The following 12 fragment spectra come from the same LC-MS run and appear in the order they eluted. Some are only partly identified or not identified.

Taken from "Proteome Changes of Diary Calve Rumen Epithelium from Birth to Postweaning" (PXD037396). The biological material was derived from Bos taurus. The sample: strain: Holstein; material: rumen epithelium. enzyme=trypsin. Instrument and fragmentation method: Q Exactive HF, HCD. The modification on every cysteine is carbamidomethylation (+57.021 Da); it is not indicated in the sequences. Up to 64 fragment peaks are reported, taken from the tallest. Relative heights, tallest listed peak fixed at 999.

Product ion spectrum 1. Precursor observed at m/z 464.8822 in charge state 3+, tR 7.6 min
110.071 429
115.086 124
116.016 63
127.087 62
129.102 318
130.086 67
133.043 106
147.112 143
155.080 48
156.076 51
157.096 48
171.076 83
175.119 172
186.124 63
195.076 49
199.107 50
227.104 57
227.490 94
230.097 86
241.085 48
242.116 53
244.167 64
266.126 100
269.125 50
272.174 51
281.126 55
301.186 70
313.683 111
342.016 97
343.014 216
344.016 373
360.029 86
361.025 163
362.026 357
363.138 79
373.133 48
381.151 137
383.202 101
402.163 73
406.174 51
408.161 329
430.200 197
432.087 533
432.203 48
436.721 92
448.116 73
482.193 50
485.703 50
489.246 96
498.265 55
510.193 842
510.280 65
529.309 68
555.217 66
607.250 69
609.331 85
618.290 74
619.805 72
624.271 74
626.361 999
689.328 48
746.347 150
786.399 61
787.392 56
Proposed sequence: HQDEPCPERPK [0.99]
Elemental formula: C57H89N19O20S; Monoisotopic mass: 1391.6252 Da; Cleavages seen: 8 of 10
What each peak is:
110.071 → immonium H
129.102 → y_1-H2O
130.086 → y_1-NH3
133.043 → immonium C(cam)
147.112 → y_1
244.167 → y_2
266.126 → b_2
313.683 → y_5++
363.138 → b_3-H2O
373.133 → int(QDE)
381.151 → b_3
383.202 → int(PER)
510.193 → b_4
529.309 → y_4
607.250 → b_5
609.331 → y_5-NH3
626.361 → y_5
786.399 → y_6

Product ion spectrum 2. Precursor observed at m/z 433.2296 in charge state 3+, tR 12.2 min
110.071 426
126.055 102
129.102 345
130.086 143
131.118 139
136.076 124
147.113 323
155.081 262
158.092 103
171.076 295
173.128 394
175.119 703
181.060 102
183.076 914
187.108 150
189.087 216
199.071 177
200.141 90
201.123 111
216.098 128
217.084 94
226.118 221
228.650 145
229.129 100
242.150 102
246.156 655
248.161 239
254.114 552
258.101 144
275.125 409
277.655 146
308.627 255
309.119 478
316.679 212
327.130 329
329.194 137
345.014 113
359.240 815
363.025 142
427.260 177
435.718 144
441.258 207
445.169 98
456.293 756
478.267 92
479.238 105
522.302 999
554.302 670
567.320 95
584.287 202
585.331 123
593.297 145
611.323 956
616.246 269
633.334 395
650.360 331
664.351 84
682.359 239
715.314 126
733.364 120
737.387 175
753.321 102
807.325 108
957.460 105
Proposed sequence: LQVSHQEDITK [0.90]
Elemental formula: C55H92N16O20; Monoisotopic mass: 1296.6674 Da; Cleavages seen: 6 of 10
What each peak is:
110.071 → immonium H
129.102 → y_1-H2O
130.086 → y_1-NH3
147.113 → y_1
242.150 → b_2
248.161 → y_2
435.718 → y_7++
479.238 → y_8++
584.287 → y_10-NH3++
733.364 → y_6
957.460 → y_8

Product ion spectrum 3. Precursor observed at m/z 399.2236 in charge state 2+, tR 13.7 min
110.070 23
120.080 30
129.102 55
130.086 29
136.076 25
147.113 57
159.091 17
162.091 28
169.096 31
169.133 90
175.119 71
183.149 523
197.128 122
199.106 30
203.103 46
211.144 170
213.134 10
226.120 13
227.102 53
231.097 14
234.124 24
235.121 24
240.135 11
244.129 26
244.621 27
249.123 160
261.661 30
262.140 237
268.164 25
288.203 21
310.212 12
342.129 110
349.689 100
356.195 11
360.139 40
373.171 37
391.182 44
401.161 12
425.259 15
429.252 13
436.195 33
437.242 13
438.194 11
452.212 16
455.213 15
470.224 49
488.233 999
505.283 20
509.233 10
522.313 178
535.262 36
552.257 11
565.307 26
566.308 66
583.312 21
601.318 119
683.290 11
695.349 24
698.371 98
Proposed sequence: VPIPEDK [0.99]
Elemental formula: C36H60N8O12; Monoisotopic mass: 796.4331 Da; Cleavages seen: 6 of 6
What each peak is:
129.102 → y_1-H2O
130.086 → y_1-NH3
147.113 → y_1
169.133 → a_2
183.149 → int(PI-CO)
197.128 → b_2
199.106 → int(PE-CO)
211.144 → int(PI)
227.102 → int(PE)
244.129 → y_2-H2O
244.621 → y_4++
262.140 → y_2
310.212 → b_3
342.129 → int(PED)
349.689 → y_6++
373.171 → y_3-H2O
391.182 → y_3
437.242 → int(PIPE)
455.213 → int(IPED)
470.224 → y_4-H2O
488.233 → y_4
583.312 → y_5-H2O
601.318 → y_5
698.371 → y_6

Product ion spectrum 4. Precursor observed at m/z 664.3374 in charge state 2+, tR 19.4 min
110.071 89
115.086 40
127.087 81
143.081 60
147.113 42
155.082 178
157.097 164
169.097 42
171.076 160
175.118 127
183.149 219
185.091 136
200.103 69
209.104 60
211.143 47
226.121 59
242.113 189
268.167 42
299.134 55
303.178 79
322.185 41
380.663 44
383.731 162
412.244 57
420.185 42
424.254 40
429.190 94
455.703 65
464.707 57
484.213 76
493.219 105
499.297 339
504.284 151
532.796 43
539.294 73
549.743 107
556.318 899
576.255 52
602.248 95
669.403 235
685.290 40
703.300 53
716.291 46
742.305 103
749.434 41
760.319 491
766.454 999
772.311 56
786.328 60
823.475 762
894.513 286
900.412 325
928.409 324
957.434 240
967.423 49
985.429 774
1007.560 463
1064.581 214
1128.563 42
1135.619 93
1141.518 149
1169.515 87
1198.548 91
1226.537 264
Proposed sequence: AQLETHMEQLK [0.45]; else PTVGRAPGAGCGAR as its M+1 isotope [0.10]
What each peak is (best match):
110.071 → immonium H
147.113 → y_1
200.103 → b_2
499.297 → y_4-H2O
1128.563 → y_9

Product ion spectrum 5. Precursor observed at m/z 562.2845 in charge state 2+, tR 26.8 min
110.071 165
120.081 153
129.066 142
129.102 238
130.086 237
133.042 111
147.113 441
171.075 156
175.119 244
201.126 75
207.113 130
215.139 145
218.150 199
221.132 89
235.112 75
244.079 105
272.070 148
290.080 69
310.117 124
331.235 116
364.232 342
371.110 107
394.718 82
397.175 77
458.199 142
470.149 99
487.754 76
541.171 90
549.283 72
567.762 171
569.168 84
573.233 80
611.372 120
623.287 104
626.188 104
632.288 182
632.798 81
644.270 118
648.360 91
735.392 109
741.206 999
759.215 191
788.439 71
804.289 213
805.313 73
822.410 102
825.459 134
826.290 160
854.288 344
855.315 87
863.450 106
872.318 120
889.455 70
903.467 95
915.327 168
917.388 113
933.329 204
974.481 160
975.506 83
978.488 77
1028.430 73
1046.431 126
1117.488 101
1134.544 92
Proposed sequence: SFGPSVIM(ox)NR [0.90]
Elemental formula: C48H78N14O15S; Monoisotopic mass: 1122.5492 Da; Cleavages seen: 5 of 9
What each peak is:
120.081 → immonium F
175.119 → y_1
207.113 → a_2
235.112 → b_2
458.199 → b_5-H2O
549.283 → y_4
648.360 → y_5
735.392 → y_6
825.459 → y_8-CH4SO
889.455 → y_8

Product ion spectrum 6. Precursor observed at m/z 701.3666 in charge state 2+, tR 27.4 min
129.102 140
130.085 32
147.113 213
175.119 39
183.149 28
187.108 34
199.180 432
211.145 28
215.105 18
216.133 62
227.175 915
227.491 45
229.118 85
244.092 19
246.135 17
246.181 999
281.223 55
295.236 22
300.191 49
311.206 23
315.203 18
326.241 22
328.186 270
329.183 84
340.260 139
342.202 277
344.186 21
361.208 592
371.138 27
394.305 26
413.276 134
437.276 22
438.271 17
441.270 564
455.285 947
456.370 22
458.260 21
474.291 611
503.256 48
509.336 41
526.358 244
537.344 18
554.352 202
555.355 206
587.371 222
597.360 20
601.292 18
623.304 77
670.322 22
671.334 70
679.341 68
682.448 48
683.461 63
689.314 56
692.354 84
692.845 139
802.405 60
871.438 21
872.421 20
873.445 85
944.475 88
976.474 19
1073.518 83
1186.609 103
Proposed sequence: SKLEAAIADAEQR [0.80]; else KSLEAAIADAEQR [0.10]
What each peak is (best match):
175.119 → y_1
216.133 → b_2
311.206 → b_3-H2O
458.260 → b_4
503.256 → y_4
689.314 → y_6
802.405 → y_7
873.445 → y_8
944.475 → y_9
1073.518 → y_10
1186.609 → y_11

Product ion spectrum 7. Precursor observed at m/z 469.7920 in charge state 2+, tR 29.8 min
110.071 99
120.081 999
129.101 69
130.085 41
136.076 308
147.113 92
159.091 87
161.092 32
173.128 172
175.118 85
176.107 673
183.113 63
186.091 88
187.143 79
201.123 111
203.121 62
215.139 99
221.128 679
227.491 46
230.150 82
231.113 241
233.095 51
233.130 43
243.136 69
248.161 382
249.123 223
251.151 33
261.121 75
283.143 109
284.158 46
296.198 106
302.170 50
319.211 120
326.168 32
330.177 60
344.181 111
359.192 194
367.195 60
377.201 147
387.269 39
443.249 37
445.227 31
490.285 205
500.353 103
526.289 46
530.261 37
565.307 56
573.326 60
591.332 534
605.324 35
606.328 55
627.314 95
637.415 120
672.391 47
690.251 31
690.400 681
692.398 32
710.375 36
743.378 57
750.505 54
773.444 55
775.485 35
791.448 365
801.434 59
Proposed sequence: SLTLVLHR [0.70]
What each peak is:
110.071 → immonium H
173.128 → a_2
175.118 → y_1
183.113 → b_2-H2O
201.123 → b_2
284.158 → b_3-H2O
302.170 → b_3
319.211 → y_5++
637.415 → y_5

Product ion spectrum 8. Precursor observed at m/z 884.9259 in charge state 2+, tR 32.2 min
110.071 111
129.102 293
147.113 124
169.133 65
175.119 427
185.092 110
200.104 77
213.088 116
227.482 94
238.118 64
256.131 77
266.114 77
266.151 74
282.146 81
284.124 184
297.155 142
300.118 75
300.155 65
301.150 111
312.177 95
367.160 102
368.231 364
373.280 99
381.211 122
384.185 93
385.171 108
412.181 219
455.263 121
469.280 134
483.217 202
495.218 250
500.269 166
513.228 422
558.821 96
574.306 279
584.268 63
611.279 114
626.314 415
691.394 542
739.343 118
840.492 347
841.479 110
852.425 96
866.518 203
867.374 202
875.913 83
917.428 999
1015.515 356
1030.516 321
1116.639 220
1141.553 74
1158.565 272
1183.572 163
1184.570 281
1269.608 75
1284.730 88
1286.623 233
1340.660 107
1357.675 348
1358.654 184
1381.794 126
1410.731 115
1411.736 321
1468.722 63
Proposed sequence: DPAQAQQLPMDYVHR [0.99]
Elemental formula: C76H117N23O24S; Monoisotopic mass: 1767.8363 Da; Cleavages seen: 10 of 14
What each peak is:
110.071 → immonium H
175.119 → y_1
185.092 → a_2
200.104 → int(AQ)
213.088 → b_2
256.131 → a_3
266.114 → b_3-H2O
284.124 → b_3
297.155 → int(PAQ)
312.177 → y_2
384.185 → a_4
412.181 → b_4
483.217 → b_5
574.306 → y_4
611.279 → b_6
739.343 → b_7
852.425 → b_8
875.913 → p-H2O++
917.428 → y_7
1030.516 → y_8
1141.553 → y_9-NH3
1158.565 → y_9
1269.608 → y_10-NH3
1286.623 → y_10
1340.660 → y_11-NH3
1357.675 → y_11
1468.722 → y_12-NH3

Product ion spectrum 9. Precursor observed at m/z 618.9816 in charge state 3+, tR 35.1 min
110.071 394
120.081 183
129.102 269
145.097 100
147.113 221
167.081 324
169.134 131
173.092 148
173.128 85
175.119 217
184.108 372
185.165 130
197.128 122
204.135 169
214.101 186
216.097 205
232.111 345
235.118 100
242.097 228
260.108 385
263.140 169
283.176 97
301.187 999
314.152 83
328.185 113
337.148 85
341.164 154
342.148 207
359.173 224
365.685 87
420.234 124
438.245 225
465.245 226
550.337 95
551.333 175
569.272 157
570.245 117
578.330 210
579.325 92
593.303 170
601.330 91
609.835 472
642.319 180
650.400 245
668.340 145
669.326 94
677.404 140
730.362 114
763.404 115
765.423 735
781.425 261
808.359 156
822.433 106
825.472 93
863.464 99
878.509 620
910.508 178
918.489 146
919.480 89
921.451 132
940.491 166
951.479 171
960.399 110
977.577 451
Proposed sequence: AGSLKDPLLDDHGDFVR [0.90]
Elemental formula: C81H127N23O27; Monoisotopic mass: 1853.9272 Da; Cleavages seen: 5 of 16
What each peak is:
110.071 → immonium H
120.081 → immonium F
175.119 → y_1
216.097 → b_3
365.685 → y_6++
593.303 → y_5
642.319 → y_11++
730.362 → y_6

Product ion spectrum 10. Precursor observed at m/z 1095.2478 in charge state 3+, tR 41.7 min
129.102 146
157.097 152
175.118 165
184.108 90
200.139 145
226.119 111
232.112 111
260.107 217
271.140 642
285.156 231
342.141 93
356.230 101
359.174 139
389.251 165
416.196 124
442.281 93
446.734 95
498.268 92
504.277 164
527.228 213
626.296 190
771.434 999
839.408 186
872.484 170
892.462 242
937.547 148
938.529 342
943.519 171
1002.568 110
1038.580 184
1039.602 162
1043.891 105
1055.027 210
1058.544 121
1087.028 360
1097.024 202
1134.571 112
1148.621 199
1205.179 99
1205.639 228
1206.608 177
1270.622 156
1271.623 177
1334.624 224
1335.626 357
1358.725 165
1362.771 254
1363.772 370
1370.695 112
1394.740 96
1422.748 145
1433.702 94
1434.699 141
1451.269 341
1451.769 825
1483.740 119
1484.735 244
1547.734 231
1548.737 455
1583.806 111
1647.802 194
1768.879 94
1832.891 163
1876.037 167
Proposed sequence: GVNIGGAGSYIYEKPSAEKPQVTGPIEVPVAR [0.90]
Elemental formula: C147H235N39O46; Monoisotopic mass: 3282.7248 Da; Cleavages seen: 8 of 31
What each peak is:
129.102 → a_2
157.097 → b_2
175.118 → y_1
271.140 → b_3
442.281 → y_4
498.268 → b_6
937.547 → y_9
1038.580 → y_10
1134.571 → b_12-H2O
1362.771 → y_13
1363.772 → y_13 iso1
1647.802 → b_17-NH3
Likely co-fragmented peptide: QMVGQVNVEM(ox)DATPGIDLTR/2 at m/z 1095.52, with b_2 260.107, b_3 359.174, y_3 389.251, b_4 416.196, y_4 504.277, y_7 771.434, y_8 872.484, y_9 943.519, y_10 1058.544, y_12 1334.624, y_13 1433.702, y_14 1547.734

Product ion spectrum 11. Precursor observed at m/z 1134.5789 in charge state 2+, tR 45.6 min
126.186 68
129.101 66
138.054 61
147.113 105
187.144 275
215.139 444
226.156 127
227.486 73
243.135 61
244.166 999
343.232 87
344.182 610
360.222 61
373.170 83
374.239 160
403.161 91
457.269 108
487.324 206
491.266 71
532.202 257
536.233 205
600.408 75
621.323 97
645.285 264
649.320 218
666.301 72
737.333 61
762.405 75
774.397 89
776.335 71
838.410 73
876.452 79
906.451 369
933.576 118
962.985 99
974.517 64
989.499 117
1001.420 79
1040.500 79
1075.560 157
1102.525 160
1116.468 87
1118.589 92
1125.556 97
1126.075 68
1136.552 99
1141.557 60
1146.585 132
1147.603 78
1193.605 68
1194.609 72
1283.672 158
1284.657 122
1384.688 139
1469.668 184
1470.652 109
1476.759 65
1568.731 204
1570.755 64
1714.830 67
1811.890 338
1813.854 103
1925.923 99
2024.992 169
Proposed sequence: TLELPSGWTHATSLSSAGEVPK [0.99]
Elemental formula: C100H158N26O34; Monoisotopic mass: 2267.1434 Da; Cleavages seen: 13 of 21
What each peak is:
129.101 → y_1-H2O
147.113 → y_1
187.144 → a_2
215.139 → b_2
226.156 → y_2-H2O
243.135 → int(LE)
244.166 → y_2
343.232 → y_3
344.182 → b_3
457.269 → b_4
666.301 → int(PSGWTH)
774.397 → y_8
906.451 → y_18++
962.985 → y_19++
974.517 → y_10
1075.560 → y_11
1126.075 → p-NH3++
1146.585 → y_12
1193.605 → b_11
1194.609 → b_11 iso1
1283.672 → y_13
1384.688 → y_14
1476.759 → b_14-H2O
1714.830 → y_17
1811.890 → y_18
1925.923 → b_19
2024.992 → b_20

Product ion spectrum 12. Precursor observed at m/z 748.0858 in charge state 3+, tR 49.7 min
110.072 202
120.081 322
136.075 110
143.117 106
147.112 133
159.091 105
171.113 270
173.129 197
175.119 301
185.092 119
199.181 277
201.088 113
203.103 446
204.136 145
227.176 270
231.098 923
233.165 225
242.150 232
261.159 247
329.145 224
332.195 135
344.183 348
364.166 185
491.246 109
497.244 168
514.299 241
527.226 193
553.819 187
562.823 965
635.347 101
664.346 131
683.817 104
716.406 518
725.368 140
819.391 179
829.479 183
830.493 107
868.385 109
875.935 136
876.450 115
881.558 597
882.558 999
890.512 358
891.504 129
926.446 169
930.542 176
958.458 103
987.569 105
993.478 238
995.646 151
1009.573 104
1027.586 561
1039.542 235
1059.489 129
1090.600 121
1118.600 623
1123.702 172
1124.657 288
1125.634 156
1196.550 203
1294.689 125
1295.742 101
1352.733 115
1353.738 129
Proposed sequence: LLIQVGHEPMPPTIGTNVLGR [0.90]
Elemental formula: C100H168N28O28S; Monoisotopic mass: 2241.2304 Da; Cleavages seen: 9 of 20
What each peak is:
110.072 → immonium H
175.119 → y_1
199.181 → a_2
227.176 → b_2
514.299 → y_10++
553.819 → y_11-H2O++
562.823 → y_11++
716.406 → y_7
829.479 → y_8
890.512 → b_8
930.542 → y_9
987.569 → b_9
1009.573 → y_10-H2O
1027.586 → y_10
1118.600 → b_10
1124.657 → y_11
1294.689 → b_12-H2O
1352.733 → y_13
1353.738 → y_13 iso1